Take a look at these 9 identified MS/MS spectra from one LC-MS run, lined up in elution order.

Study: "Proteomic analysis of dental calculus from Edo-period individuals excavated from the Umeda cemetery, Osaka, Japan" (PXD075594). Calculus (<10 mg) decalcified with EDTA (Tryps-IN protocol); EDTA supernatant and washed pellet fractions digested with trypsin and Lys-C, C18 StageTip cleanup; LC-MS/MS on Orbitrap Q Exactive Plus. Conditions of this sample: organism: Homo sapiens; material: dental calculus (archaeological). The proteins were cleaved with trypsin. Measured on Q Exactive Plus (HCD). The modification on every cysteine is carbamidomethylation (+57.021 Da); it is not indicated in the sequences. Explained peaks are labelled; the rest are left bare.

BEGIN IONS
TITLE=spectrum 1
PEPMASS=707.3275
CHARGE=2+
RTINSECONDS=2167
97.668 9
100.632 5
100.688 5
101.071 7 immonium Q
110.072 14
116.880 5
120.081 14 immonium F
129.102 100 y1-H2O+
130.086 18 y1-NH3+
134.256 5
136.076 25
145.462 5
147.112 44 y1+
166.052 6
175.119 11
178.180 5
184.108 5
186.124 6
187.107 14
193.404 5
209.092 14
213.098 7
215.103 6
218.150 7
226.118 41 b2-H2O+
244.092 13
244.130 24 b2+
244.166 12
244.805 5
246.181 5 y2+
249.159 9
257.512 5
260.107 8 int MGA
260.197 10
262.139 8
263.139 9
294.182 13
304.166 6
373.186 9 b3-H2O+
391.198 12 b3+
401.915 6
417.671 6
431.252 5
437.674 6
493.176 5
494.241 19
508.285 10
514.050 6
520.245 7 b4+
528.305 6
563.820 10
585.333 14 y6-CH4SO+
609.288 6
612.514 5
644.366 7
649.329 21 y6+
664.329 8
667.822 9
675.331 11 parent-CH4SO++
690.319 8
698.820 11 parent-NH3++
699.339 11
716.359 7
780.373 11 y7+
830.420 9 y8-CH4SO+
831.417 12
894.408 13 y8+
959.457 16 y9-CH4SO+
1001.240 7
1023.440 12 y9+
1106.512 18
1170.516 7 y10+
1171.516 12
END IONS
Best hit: DKFENMGAQM(ox)VK
Chance of being right: 95%

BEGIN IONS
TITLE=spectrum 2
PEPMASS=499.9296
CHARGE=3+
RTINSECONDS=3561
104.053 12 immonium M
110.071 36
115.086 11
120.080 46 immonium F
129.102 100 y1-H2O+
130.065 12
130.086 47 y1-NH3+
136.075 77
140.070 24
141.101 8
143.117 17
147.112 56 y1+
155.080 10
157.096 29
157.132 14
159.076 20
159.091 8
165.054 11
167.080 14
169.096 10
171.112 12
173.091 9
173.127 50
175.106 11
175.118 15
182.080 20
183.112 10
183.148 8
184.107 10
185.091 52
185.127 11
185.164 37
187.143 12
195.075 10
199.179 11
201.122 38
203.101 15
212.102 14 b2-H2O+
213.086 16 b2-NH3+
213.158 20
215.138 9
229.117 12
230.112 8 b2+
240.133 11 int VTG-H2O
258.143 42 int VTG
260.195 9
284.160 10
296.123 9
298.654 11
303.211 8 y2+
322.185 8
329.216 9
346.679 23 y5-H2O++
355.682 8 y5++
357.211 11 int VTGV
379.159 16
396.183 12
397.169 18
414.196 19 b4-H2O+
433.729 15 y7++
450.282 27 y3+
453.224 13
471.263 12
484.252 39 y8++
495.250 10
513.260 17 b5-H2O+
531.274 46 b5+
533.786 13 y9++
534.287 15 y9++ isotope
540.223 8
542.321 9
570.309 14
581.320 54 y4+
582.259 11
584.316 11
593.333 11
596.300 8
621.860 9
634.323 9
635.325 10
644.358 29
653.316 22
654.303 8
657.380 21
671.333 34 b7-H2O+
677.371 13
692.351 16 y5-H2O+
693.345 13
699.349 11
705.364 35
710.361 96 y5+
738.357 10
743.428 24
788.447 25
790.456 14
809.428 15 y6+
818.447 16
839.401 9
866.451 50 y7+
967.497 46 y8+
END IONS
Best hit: QTTTVTGVEMFRK
Chance of being right: 99%

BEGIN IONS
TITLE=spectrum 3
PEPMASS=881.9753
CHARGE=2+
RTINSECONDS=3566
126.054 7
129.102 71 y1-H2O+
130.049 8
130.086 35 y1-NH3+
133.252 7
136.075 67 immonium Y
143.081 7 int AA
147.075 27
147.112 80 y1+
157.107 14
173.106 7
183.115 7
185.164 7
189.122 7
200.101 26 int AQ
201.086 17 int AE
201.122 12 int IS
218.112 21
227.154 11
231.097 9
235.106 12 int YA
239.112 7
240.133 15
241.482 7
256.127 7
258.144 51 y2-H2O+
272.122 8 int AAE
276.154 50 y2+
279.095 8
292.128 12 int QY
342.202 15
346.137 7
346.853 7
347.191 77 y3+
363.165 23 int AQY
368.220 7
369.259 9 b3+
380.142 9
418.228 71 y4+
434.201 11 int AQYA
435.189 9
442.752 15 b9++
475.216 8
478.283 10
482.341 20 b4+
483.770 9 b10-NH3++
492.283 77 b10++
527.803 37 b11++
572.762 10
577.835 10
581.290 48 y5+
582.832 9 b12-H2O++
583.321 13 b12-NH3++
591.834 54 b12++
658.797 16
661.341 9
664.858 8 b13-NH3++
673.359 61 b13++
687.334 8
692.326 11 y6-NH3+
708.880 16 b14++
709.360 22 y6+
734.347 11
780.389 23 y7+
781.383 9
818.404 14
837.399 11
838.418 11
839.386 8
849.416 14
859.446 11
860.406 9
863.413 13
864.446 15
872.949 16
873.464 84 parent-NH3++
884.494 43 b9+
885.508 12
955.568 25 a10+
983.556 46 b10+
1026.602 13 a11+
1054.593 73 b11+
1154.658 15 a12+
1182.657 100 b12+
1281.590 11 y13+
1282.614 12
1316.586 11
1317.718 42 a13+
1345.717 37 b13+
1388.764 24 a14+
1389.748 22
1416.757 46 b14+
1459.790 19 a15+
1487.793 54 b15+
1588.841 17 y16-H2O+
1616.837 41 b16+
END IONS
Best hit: RVLISGSGNVAQYAAEK
Chance of being right: 99%

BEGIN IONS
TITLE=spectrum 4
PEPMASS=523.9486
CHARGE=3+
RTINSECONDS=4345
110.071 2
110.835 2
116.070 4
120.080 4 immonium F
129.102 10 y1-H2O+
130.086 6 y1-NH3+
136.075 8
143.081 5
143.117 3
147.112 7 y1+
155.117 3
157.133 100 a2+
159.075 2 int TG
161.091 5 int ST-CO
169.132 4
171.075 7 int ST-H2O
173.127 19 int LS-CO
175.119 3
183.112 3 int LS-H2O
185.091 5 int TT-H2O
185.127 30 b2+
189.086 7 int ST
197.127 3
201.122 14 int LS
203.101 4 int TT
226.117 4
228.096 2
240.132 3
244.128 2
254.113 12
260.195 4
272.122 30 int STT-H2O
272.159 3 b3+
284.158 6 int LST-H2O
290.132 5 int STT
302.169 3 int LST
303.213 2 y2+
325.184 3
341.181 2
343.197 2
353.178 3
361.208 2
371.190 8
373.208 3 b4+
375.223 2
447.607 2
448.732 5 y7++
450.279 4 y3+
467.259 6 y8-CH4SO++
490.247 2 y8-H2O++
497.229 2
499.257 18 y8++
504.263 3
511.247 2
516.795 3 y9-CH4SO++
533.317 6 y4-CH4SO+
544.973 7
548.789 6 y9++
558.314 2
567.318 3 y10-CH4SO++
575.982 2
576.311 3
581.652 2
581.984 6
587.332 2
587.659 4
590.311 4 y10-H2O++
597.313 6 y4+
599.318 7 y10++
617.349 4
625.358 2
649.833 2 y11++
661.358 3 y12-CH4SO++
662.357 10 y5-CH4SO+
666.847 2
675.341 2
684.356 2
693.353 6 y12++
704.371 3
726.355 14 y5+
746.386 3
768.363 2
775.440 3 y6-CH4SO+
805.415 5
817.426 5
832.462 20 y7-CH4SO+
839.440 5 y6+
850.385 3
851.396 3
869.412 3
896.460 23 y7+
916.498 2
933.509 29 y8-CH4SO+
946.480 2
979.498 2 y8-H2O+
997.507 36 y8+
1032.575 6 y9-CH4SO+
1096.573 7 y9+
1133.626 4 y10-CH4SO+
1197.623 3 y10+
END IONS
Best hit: ALSTTVTGIEM(ox)FRK
Chance of being right: 99%

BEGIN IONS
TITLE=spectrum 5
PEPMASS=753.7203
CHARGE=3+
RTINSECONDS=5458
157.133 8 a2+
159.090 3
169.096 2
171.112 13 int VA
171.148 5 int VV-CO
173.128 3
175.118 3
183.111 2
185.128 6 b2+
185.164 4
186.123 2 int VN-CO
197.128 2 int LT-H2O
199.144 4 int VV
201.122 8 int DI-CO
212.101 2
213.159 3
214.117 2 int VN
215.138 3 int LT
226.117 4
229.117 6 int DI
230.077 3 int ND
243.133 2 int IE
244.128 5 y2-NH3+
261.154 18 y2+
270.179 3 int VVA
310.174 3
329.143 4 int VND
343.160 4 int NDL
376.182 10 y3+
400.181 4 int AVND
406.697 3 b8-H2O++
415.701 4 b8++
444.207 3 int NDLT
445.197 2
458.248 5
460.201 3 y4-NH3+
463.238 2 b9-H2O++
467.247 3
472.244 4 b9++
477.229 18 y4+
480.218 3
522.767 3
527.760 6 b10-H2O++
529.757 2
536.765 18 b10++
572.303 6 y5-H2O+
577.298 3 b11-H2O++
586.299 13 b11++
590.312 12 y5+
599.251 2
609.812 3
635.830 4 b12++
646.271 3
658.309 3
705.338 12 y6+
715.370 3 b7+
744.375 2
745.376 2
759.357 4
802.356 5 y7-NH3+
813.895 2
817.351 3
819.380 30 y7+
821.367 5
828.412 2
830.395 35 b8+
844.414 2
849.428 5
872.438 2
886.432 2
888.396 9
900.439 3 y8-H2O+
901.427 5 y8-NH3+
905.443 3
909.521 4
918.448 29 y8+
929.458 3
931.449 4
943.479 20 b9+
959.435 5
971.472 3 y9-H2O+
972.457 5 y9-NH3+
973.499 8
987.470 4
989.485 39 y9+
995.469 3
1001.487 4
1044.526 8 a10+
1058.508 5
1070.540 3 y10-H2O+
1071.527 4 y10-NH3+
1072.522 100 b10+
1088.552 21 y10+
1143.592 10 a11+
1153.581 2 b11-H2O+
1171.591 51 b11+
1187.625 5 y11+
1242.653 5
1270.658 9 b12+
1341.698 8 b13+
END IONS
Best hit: ALTERGSDIEVVAVNDLTDNK
Chance of being right: 99%

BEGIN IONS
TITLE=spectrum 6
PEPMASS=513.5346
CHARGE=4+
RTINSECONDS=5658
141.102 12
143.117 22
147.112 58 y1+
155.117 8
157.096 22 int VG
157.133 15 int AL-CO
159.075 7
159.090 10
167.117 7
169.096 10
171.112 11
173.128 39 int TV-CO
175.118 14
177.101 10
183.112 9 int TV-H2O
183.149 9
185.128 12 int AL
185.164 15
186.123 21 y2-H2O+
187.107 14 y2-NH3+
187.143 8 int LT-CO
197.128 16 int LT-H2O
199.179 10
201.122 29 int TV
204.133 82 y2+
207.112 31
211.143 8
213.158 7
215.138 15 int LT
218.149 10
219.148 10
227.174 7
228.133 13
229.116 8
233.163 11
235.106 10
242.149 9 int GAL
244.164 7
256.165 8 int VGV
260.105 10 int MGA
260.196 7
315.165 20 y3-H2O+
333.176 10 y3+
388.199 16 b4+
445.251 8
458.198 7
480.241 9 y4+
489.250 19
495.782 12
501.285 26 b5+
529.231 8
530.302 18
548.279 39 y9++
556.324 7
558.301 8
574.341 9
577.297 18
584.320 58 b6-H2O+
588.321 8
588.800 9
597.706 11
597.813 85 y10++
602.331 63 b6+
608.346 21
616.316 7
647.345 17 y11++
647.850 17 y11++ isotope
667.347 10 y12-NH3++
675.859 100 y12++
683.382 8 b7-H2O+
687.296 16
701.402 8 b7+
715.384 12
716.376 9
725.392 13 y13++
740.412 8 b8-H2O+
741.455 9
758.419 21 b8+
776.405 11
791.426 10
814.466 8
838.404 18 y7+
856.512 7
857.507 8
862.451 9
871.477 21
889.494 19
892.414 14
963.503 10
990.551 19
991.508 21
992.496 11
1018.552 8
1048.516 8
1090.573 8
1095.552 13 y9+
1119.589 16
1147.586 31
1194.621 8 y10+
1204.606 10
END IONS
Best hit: KMGALTVGVVTRPFNFEGK
Chance of being right: 99%

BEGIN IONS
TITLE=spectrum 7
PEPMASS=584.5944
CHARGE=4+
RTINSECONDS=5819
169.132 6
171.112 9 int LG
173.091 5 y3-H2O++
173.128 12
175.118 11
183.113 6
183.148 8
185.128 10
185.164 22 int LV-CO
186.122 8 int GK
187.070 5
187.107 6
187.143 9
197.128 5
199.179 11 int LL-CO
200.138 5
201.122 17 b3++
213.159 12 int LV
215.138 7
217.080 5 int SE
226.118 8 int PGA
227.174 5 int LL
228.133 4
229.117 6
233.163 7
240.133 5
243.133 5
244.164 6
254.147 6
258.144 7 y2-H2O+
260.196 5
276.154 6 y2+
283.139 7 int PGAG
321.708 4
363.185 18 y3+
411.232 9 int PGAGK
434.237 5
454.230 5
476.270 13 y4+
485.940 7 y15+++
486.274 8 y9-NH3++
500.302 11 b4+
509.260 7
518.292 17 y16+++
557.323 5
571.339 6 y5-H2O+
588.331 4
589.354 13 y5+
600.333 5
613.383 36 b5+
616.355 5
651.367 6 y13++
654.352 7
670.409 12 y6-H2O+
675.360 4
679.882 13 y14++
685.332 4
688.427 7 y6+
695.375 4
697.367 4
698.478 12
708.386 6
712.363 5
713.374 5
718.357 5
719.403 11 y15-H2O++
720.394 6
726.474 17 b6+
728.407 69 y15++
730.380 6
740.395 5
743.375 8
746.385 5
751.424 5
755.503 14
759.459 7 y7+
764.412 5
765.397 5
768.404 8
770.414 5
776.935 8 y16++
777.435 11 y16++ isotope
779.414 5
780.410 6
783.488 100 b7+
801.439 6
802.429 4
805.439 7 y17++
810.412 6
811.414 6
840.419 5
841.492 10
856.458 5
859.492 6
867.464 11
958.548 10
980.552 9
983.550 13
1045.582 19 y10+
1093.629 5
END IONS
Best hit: MRLVLLGPPGAGKGTQAVILSEK
Chance of being right: 99%

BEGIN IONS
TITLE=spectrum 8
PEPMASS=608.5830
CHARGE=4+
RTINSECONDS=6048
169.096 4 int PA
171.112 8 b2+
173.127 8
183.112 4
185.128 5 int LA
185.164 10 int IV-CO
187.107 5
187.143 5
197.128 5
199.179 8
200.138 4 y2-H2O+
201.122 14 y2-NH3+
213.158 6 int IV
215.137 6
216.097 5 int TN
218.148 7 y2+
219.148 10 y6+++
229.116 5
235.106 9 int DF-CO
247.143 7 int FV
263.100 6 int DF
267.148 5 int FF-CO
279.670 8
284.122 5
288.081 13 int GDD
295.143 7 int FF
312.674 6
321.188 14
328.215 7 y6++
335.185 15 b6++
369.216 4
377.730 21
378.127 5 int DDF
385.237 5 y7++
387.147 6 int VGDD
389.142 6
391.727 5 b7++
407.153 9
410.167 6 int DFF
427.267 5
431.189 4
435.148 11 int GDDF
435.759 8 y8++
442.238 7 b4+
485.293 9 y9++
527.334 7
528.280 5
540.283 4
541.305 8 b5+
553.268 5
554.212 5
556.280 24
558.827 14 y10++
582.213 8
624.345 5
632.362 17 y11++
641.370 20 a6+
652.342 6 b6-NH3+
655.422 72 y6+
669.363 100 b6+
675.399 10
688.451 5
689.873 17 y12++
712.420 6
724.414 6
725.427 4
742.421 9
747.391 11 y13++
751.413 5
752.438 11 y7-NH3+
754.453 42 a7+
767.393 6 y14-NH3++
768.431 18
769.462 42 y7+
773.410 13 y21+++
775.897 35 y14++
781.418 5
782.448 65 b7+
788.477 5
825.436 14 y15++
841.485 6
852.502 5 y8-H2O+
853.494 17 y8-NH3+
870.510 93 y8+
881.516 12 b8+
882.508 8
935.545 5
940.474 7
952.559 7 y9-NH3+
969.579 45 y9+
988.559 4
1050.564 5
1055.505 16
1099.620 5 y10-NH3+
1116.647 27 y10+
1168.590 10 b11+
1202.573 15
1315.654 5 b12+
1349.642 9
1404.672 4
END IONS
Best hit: IGDRVQIVGDDFFVTNPARLAK
Chance of being right: 99%

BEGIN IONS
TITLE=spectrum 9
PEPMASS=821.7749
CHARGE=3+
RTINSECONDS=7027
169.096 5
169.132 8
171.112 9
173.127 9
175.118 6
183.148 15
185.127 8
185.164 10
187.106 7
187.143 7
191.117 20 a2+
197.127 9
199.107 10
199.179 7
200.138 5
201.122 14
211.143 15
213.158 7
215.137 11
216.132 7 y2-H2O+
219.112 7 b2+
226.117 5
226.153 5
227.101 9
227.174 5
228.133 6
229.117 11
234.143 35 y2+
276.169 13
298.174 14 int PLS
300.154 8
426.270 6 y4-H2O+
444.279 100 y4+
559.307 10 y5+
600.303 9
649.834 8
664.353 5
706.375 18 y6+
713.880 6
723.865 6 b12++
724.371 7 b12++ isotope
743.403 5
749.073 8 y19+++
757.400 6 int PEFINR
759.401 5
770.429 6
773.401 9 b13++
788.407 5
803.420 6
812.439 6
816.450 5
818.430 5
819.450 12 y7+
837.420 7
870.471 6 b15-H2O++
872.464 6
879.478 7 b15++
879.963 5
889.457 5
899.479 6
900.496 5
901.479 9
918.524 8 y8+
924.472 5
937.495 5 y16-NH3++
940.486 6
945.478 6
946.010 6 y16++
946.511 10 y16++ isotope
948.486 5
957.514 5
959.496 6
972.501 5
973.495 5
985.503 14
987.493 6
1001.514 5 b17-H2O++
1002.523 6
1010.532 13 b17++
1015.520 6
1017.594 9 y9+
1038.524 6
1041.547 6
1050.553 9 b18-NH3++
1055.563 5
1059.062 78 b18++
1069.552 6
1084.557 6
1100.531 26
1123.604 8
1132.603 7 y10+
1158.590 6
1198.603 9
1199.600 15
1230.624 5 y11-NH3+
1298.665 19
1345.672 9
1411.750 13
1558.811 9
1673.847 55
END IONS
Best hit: AFKPEFINRLDDVVIFDPLSK
Chance of being right: 90%